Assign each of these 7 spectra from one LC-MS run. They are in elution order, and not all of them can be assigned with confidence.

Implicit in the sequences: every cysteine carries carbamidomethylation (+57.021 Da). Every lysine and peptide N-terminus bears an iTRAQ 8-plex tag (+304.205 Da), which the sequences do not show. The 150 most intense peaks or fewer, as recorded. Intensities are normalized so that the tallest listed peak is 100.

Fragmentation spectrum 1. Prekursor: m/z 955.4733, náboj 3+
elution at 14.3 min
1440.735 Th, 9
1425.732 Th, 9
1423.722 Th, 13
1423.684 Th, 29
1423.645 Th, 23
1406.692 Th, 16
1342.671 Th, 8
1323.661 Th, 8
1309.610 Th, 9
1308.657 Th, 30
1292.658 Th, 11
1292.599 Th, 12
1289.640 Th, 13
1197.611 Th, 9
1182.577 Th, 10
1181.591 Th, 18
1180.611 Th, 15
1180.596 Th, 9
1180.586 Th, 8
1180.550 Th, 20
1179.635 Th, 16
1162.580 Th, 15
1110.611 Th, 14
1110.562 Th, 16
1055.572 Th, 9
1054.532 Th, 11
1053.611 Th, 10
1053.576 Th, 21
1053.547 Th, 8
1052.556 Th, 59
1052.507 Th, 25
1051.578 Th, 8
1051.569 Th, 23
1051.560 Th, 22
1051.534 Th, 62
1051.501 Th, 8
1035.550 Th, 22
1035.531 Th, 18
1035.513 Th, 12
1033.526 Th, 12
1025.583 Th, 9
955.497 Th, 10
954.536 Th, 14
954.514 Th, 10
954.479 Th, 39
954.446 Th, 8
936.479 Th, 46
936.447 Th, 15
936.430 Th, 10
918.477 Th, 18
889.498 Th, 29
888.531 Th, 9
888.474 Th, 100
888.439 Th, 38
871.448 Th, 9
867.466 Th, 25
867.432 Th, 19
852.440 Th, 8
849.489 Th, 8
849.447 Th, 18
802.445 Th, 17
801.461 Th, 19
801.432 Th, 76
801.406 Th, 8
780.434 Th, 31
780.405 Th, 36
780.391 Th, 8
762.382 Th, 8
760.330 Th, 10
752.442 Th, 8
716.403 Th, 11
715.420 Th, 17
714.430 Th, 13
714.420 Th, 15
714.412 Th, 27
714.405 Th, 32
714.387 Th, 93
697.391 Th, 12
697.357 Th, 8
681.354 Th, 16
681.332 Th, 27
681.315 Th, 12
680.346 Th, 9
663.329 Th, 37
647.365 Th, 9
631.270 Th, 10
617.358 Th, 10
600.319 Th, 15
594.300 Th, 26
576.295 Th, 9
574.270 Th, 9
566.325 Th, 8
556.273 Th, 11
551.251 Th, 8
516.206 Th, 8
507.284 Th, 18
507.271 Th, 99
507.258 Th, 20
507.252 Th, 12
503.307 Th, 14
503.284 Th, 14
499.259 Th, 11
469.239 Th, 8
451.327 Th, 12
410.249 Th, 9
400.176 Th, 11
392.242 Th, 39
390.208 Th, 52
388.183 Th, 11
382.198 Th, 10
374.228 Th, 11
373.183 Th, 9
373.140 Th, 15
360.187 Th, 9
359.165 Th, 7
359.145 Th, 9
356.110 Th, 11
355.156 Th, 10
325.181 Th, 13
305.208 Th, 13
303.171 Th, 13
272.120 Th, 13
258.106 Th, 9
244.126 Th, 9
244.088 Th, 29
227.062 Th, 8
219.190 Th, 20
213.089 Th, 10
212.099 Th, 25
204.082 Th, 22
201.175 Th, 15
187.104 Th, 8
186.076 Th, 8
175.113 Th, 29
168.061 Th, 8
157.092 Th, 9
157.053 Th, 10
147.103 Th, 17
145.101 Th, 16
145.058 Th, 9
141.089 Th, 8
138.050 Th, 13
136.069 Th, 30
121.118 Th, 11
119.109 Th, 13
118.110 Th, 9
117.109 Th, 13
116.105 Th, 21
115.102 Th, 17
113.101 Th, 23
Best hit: SN(+0.98)SSVSSVGSSGVDQEYSSPNLSQR selected as M+1
Assignment confidence: 0.90
Modifications: deamidation on N2
Matched intensity: 35%
Explained peaks: 113.101 = reporter; 115.102 = reporter; 116.105 = reporter; 117.109 = reporter; 118.110 = reporter; 119.109 = reporter; 121.118 = reporter; 303.171 = y2; 373.183 = y3-NH3; 390.208 = y3; 392.242 = b1; 503.284 = y4; 507.271 = b2; 576.295 = b3-H2O; 594.300 = b3; 600.319 = y5-NH3; 663.329 = b4-H2O; 681.332 = b4; 697.357 = y6-NH3; 714.387 = y6; 762.382 = b5-H2O; 780.405 = b5; 801.432 = y7; 867.432 = b6; 888.439 = y8; 936.447 = b7-H2O; 1033.526 = y9-H2O; 1035.531 = b8-H2O; 1051.534 = y9; 1110.562 = b9; 1180.550 = y10; 1423.645 = y12; 1423.684 = b13-NH3; 1440.735 = b13

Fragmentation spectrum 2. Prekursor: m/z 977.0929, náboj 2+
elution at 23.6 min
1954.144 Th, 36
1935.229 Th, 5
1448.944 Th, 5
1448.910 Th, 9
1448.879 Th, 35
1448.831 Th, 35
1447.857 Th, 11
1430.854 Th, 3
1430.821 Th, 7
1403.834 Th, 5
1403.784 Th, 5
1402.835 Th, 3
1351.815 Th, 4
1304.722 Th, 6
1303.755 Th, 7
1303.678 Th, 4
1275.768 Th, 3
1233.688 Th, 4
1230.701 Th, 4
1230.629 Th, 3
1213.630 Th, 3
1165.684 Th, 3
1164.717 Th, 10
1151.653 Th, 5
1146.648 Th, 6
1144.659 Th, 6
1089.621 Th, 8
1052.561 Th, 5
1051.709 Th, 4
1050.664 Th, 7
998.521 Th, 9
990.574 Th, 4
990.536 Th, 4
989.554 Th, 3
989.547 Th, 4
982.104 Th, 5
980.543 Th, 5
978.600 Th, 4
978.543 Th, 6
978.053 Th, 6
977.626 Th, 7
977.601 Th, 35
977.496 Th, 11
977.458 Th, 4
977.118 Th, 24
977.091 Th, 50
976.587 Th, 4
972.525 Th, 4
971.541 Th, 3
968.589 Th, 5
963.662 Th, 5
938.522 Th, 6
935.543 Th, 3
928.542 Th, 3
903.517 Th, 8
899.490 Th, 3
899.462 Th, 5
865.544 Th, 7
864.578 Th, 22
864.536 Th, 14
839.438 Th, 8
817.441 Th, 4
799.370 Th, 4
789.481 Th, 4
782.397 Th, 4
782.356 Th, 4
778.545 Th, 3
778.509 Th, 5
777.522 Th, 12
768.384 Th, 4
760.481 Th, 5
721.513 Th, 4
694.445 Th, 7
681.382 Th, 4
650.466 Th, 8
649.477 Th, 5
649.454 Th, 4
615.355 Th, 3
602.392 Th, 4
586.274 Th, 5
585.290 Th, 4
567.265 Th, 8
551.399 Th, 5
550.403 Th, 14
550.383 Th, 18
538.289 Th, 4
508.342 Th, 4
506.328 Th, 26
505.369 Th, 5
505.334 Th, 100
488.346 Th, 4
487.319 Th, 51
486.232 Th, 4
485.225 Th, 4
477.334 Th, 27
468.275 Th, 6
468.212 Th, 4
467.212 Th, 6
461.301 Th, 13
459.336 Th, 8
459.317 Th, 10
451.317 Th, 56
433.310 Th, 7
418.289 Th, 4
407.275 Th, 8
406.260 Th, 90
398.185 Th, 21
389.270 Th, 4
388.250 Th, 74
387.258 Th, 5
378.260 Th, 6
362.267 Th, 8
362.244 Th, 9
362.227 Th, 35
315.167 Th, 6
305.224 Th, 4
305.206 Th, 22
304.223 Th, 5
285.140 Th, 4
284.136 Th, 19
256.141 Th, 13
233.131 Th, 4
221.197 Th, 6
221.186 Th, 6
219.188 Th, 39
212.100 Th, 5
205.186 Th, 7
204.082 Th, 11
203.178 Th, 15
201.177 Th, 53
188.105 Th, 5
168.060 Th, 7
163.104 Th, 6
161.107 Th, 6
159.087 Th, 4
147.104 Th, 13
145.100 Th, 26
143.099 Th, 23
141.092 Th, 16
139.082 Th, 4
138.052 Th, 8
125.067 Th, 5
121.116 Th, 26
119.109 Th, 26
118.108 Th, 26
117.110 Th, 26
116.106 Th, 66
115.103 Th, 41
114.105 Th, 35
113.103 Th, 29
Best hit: TVPWNSVSGAVVK selected as M+1
Assignment confidence: 0.98
Modifications: only the fixed ones
Matched intensity: 37%
Explained peaks: 113.103 = reporter; 114.105 = reporter; 115.103 = reporter; 116.106 = reporter; 117.110 = reporter; 118.108 = reporter; 119.109 = reporter; 121.116 = reporter; 315.167 = int(VSGA); 378.260 = a1; 406.260 = b1; 433.310 = y1-H2O; 451.317 = y1; 477.334 = a2; 487.319 = b2-H2O; 505.334 = b2; 550.383 = y2; 602.392 = b3; 649.454 = y3; 760.481 = y5-NH3; 777.522 = y5; 864.536 = y6; 865.544 = y6 M+1; 971.541 = b6-H2O; 972.525 = b6-NH3; 989.547 = b6; 1050.664 = y8; 1303.678 = b10; 1430.821 = y11-NH3

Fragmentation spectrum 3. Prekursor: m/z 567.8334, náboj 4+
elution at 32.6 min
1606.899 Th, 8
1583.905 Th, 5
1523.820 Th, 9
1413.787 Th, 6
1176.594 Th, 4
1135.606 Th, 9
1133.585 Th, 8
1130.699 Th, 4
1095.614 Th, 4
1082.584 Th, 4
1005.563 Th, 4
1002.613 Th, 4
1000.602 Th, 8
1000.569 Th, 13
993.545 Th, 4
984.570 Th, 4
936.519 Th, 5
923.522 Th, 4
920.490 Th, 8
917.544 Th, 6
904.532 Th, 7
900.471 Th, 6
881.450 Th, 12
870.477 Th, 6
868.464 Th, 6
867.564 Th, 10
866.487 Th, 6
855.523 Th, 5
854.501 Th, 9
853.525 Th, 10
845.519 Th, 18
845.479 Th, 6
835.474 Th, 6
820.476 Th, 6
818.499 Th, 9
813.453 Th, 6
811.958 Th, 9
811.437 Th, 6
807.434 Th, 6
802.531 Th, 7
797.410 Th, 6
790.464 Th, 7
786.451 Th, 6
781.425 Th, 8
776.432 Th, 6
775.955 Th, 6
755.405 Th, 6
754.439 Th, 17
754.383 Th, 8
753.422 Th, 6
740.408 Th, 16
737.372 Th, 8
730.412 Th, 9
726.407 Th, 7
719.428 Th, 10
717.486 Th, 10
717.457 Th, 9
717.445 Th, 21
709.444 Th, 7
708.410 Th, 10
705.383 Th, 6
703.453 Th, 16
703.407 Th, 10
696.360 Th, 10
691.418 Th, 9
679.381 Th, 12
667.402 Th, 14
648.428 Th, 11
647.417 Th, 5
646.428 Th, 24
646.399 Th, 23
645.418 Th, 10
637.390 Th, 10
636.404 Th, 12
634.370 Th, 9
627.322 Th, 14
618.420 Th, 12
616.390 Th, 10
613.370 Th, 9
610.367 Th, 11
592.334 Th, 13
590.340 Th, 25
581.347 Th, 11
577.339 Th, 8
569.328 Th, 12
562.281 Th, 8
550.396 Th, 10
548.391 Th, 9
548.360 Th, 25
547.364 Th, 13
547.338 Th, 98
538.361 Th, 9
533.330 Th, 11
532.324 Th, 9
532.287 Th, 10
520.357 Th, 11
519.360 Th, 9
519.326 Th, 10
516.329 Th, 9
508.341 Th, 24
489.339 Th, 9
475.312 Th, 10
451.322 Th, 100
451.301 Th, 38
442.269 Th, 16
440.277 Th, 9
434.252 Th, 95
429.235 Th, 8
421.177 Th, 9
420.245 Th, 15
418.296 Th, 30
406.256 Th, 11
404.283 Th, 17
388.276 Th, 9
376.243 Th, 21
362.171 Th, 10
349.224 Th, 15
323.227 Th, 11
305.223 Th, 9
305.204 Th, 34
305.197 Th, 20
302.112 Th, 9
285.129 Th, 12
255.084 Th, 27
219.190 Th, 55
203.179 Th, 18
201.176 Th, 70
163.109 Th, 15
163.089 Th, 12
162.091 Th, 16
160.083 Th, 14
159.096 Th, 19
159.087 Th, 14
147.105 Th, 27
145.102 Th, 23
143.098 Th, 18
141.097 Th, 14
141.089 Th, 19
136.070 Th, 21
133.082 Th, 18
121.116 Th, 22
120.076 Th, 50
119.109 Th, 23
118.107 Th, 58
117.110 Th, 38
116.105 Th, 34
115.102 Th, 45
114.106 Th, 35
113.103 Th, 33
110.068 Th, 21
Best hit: ELVAAGLATHFVSSEK selected as M+1
Assignment confidence: 0.99
Modifications: only the fixed ones
Matched intensity: 33%
Explained peaks: 113.103 = reporter; 114.106 = reporter; 115.102 = reporter; 116.105 = reporter; 117.110 = reporter; 118.107 = reporter; 119.109 = reporter; 121.116 = reporter; 406.256 = a1; 434.252 = b1; 451.322 = y1; 547.338 = b2; 618.420 = a3; 634.370 = b10(2+); 646.399 = b3; 667.402 = y3; 717.445 = b4; 740.408 = y11(2+); 754.439 = y4; 811.437 = y13(2+); 835.474 = y5-H2O; 845.519 = b6; 1000.569 = y6

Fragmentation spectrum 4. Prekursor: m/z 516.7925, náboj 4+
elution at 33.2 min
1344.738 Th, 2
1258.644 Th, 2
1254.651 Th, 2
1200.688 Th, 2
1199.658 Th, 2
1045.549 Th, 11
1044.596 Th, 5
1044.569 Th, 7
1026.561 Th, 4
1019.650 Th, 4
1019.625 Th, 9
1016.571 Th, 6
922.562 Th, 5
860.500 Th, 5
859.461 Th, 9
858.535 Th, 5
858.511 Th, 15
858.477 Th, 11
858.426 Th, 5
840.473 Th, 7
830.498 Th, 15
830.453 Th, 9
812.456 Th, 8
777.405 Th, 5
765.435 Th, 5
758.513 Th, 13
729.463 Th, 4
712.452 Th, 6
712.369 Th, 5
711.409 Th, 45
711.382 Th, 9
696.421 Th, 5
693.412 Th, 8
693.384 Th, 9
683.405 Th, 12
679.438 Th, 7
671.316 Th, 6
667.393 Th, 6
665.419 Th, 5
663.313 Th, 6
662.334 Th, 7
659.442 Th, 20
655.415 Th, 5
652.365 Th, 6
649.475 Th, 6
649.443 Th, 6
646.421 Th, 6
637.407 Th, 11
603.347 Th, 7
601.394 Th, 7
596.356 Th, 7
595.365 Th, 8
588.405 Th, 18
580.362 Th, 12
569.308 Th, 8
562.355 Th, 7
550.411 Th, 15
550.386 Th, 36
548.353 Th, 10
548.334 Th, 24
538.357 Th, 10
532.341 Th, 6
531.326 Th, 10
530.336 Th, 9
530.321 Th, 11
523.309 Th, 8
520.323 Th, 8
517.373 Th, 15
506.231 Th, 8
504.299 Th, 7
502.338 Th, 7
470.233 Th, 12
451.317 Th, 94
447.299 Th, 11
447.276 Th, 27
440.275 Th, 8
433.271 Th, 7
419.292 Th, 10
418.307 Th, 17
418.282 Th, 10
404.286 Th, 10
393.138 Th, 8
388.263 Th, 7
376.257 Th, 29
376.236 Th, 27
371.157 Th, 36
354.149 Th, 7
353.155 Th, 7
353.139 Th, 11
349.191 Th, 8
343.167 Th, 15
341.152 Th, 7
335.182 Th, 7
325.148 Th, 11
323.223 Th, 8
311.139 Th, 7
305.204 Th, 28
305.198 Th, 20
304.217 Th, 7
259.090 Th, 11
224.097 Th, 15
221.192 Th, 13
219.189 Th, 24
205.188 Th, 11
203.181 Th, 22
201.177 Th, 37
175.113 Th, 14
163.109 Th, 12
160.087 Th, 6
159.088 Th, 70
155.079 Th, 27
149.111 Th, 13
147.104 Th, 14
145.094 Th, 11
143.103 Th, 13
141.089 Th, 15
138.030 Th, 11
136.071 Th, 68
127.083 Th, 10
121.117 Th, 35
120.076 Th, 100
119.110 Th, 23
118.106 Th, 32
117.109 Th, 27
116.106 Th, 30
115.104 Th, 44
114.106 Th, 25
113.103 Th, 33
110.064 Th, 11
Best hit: AATYFWPGSEVVK selected as M+1
Assignment confidence: 0.99
Modifications: only the fixed ones
Matched intensity: 30%
Explained peaks: 113.103 = reporter; 114.106 = reporter; 115.104 = reporter; 116.106 = reporter; 117.109 = reporter; 118.106 = reporter; 119.110 = reporter; 121.117 = reporter; 376.257 = b1; 419.292 = a2; 433.271 = y5(2+); 451.317 = y1; 530.321 = b3-H2O; 531.326 = b3-H2O M+1; 548.334 = b3; 550.386 = y2; 603.347 = y8(2+); 649.443 = y3; 683.405 = a4; 693.384 = b4-H2O; 711.409 = b4; 858.477 = b5; 922.562 = y6

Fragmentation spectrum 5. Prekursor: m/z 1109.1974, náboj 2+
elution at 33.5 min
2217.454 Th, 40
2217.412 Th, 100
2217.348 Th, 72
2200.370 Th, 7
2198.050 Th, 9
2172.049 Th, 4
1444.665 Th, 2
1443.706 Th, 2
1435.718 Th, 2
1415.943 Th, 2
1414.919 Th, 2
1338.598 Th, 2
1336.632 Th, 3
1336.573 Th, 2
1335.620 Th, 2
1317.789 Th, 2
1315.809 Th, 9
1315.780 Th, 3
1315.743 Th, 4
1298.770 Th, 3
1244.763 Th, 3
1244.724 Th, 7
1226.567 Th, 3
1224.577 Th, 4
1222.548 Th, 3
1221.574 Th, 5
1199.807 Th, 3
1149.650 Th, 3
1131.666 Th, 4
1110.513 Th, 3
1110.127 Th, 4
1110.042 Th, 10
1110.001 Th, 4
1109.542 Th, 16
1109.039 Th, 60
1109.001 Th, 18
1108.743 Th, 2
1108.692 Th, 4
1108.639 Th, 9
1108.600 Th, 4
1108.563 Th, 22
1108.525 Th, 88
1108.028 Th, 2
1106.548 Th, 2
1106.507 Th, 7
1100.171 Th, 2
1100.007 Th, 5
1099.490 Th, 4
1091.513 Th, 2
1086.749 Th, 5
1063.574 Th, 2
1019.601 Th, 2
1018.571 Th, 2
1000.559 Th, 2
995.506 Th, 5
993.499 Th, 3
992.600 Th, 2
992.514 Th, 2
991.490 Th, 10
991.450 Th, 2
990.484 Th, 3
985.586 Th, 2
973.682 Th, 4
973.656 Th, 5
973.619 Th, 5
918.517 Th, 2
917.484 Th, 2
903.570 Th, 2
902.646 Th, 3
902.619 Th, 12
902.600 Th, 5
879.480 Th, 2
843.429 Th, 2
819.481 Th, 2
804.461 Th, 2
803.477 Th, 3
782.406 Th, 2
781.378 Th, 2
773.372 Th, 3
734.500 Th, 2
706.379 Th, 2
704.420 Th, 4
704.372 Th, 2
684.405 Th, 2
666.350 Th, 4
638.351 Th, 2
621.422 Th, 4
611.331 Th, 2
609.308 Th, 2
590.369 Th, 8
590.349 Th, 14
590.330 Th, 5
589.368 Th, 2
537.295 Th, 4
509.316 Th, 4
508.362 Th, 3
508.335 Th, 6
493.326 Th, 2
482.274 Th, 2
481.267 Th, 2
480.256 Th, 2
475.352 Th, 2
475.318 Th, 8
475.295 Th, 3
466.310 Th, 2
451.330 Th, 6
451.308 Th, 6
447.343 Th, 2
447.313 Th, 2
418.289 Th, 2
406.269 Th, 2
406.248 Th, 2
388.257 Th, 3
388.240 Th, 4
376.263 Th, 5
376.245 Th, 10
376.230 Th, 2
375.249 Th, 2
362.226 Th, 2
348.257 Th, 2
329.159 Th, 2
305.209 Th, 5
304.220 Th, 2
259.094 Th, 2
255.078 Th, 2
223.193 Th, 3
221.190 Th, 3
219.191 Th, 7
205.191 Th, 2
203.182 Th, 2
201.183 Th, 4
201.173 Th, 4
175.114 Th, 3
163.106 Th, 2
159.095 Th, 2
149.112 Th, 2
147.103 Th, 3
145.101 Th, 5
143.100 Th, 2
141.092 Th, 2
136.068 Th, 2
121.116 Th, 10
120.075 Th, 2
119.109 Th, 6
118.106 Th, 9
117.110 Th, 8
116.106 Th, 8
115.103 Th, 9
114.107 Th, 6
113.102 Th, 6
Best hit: AVN(+0.98)NVNTIIAPALIGK
Assignment confidence: 0.80
Explained peaks: 113.102 = reporter; 114.107 = reporter; 115.103 = reporter; 116.106 = reporter; 117.110 = reporter; 118.106 = reporter; 119.109 = reporter; 121.116 = reporter; 305.209 = tag ion; 348.257 = a1; 376.245 = b1; 451.308 = y1; 475.318 = b2; 508.335 = y2; 590.349 = b3; 621.422 = y3; 704.372 = b4; 734.500 = y4; 902.600 = y6; 917.484 = b6; 973.619 = y7; 1100.171 = prec-H2O(2+); 1199.807 = y9; 1244.724 = b9; 1315.743 = b10; 2217.348 = prec

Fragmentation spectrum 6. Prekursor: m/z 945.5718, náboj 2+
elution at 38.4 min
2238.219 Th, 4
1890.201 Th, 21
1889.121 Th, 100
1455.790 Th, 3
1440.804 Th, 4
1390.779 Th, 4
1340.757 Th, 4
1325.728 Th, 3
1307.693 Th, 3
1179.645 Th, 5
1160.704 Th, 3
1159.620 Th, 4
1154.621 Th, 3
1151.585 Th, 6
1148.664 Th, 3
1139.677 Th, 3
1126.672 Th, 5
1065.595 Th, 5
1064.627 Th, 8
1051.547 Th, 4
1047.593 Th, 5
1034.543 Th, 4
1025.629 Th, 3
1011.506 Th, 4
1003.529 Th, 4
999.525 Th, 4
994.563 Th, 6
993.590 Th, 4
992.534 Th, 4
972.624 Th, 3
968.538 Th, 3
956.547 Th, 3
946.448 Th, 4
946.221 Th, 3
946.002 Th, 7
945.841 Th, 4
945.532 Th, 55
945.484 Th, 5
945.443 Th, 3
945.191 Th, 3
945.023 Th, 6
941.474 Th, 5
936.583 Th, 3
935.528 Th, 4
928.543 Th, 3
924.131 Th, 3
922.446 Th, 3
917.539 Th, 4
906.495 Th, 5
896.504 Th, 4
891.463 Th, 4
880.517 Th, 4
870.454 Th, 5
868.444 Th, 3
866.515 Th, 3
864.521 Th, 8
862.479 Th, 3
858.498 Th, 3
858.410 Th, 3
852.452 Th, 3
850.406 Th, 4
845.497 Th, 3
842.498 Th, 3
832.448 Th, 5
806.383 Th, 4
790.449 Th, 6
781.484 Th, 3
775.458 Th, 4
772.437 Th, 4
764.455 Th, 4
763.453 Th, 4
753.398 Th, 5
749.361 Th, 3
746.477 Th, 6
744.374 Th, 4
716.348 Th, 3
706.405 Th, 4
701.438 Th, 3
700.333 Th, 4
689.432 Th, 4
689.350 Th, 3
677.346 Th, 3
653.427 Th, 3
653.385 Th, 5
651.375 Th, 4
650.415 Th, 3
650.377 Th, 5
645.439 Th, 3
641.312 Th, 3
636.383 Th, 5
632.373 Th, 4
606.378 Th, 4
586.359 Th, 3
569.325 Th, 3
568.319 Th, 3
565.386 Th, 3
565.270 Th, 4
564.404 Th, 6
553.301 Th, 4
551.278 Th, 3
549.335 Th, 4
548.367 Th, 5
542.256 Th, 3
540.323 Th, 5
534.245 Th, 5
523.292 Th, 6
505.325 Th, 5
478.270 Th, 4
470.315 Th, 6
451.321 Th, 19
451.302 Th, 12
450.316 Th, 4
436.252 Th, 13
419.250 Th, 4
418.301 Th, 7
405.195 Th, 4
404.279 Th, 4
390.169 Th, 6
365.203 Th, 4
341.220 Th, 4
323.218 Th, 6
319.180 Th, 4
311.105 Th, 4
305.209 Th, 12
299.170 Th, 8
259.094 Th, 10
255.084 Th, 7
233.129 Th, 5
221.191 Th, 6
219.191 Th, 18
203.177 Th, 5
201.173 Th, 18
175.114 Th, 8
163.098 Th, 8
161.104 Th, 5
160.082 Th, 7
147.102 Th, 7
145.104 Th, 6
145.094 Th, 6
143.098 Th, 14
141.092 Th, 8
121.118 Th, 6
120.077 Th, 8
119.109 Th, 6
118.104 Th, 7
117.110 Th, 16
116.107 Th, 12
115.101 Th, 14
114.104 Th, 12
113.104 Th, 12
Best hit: MLTITEANFIK selected as M+1
Assignment confidence: 0.70
Explained peaks: 113.104 = reporter; 114.104 = reporter; 115.101 = reporter; 116.107 = reporter; 117.110 = reporter; 118.104 = reporter; 119.109 = reporter; 121.118 = reporter; 436.252 = b1; 451.321 = y1; 549.335 = b2; 564.404 = y2; 632.373 = b3-H2O; 650.377 = b3; 651.375 = b3 M+1; 763.453 = b4; 764.455 = b4 M+1; 864.521 = b5; 1307.693 = b9-H2O; 1325.728 = b9; 1340.757 = y9

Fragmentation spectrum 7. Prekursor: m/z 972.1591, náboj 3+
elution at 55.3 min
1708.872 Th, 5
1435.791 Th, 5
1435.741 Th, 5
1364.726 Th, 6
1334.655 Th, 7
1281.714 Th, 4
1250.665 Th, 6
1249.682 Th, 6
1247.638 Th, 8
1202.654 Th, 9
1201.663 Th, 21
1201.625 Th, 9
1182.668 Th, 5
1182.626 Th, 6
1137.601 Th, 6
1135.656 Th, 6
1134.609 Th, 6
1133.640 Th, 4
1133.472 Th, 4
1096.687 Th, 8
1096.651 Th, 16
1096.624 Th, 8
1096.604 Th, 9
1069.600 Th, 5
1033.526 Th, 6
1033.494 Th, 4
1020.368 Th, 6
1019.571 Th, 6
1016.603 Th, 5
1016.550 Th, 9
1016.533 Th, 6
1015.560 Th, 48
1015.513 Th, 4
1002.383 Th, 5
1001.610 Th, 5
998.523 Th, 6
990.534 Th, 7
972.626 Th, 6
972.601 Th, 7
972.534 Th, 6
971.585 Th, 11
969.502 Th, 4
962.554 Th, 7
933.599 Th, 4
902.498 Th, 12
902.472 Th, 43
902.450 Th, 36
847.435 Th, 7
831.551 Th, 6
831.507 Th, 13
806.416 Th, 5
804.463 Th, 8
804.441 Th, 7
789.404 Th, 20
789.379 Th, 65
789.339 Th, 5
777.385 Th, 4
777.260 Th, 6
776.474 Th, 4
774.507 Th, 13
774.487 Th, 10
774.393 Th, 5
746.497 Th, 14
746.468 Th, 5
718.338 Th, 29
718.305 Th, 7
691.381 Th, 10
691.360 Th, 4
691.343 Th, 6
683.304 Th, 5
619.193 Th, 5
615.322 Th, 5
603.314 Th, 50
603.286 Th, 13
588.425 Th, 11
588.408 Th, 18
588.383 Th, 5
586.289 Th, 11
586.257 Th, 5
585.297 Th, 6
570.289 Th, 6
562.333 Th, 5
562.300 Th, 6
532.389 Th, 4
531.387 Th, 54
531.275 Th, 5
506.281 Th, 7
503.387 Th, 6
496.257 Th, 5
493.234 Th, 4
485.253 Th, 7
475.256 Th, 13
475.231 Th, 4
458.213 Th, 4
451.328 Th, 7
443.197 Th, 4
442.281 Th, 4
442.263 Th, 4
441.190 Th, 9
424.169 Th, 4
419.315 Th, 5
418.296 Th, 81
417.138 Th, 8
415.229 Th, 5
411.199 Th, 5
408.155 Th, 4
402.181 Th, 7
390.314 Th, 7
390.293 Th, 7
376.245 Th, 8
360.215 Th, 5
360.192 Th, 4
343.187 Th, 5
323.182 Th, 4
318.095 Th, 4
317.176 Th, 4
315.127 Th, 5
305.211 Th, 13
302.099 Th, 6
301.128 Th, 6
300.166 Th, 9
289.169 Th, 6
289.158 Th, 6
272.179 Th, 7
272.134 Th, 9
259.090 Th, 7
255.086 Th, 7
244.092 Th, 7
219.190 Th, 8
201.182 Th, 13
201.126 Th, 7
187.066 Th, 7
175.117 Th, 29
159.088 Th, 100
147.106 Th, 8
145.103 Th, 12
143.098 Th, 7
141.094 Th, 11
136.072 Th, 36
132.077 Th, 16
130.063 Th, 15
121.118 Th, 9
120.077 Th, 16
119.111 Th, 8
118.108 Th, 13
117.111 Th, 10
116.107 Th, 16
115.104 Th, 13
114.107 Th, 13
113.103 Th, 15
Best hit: LIGWGTSDDGEDYWLLAN(+0.98)QWNR
Assignment confidence: 0.98
Modifications: deamidation on N18
Matched intensity: 35%
Explained peaks: 113.103 = reporter; 114.107 = reporter; 115.104 = reporter; 116.107 = reporter; 117.111 = reporter; 118.108 = reporter; 119.111 = reporter; 121.118 = reporter; 175.117 = y1; 272.134 = y2-NH3; 289.158 = y2; 301.128 = int(GWG); 302.099 = int(DGE); 318.095 = int(SDD); 402.181 = int(GWGT); 418.296 = b1; 458.213 = y3-NH3; 503.387 = a2; 531.387 = b2; 532.389 = b2 M+1; 588.408 = b3; 603.314 = y4; 718.338 = y5; 774.487 = b4; 789.379 = y6; 831.507 = b5; 902.450 = y7; 998.523 = y8-NH3; 1019.571 = b7; 1134.609 = b8; 1201.625 = y9

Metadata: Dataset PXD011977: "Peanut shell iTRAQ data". Taxonomy: Arachis hypogaea. Sample conditions: run type: fraction series; material: shell; extract: high-pH reversed-phase peptide fraction; itraq channels: mixed treatment conditions. Protease: trypsin. Data were collected on TripleTOF 5600.